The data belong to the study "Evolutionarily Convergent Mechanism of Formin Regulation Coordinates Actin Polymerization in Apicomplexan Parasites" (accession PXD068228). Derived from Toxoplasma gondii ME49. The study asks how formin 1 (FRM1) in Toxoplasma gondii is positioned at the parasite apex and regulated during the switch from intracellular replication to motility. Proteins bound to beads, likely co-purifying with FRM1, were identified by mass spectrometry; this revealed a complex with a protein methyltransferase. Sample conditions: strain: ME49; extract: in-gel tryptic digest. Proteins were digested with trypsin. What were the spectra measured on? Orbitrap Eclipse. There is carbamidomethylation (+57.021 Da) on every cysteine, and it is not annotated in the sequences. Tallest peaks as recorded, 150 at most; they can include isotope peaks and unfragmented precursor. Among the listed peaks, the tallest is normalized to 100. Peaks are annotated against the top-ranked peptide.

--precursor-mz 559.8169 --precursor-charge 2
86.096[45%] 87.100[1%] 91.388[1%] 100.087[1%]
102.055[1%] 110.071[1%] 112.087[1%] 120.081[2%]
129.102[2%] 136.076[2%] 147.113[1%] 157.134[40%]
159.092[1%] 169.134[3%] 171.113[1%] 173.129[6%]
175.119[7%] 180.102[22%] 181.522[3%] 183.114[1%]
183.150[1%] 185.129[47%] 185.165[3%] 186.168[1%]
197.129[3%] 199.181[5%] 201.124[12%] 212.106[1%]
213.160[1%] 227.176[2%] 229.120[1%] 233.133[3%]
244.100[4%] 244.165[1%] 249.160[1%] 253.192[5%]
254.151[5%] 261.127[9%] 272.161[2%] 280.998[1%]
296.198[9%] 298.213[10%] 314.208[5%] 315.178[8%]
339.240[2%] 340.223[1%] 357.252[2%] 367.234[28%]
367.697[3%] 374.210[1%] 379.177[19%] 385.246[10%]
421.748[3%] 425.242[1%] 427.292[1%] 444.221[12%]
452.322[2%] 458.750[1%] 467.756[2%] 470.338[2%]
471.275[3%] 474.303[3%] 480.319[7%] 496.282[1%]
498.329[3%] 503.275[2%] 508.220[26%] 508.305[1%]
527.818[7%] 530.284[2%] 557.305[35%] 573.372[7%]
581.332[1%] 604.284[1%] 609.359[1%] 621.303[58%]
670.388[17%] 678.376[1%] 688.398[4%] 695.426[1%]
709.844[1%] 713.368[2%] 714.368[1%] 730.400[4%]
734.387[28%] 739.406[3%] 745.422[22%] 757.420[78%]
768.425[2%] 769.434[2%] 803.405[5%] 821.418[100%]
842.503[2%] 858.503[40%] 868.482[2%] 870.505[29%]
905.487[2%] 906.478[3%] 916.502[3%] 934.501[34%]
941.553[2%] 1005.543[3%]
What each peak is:
  175.119 y1 +R
  379.177 y3 +GM(ox)
  508.220 y4 +E
  621.303 y5 +L
  734.387 y6 +I
  367.697 y6(2+)
  821.418 y7 +S
  934.501 y8 +I
  467.756 y8(2+)
  185.129 b2 +AL
  298.213 b3 +I
  385.246 b4 +S
  498.329 b5 +I
  315.178 y3-CH4SO
  444.221 y4-CH4SO
  557.305 y5-CH4SO
  670.388 y6-CH4SO
  757.420 y7-CH4SO
  803.405 y7-H2O
  870.505 y8-CH4SO
  458.750 y8-H2O(2+)
  367.234 b4-H2O
  480.319 b5-H2O
  157.134 a2
  357.252 a4
  470.338 a5
  527.818 prec-CH4SO(2+)
  173.129 int IS-CO
  183.114 int IS-H2O
  199.181 int LI-CO
  201.124 int IS
  227.176 int LI
  296.198 int LIS-H2O
  314.208 int LIS
  427.292 int LISI
  86.096 imm. L/I
  102.055 imm. E
  112.087 imm. R-NH3
  87.100 imm. L/I M+1
Match: ALISILEGM(ox)R
Reliability: confident
Modifications: oxidation on M9
Elemental formula: C48H87N13O15S
Precursor mass error: +2.4 ppm
Matched intensity: 77%
Bond coverage: 7 of 9
From protein: Transmembrane protein (TGME49_215980, A0A125YHJ4)
Protein positions: 160-169
Species: Toxoplasma gondii
Stretches of unproven order: A1-L2, G8-M9
Probably mixed in: LM(ox)LGDVSVLR/2 at m/z 559.82, with b2 261.127, b3 374.210, y4 474.303, y5 573.372, y6 688.398, y7 745.422, y8 858.503, y9 1005.543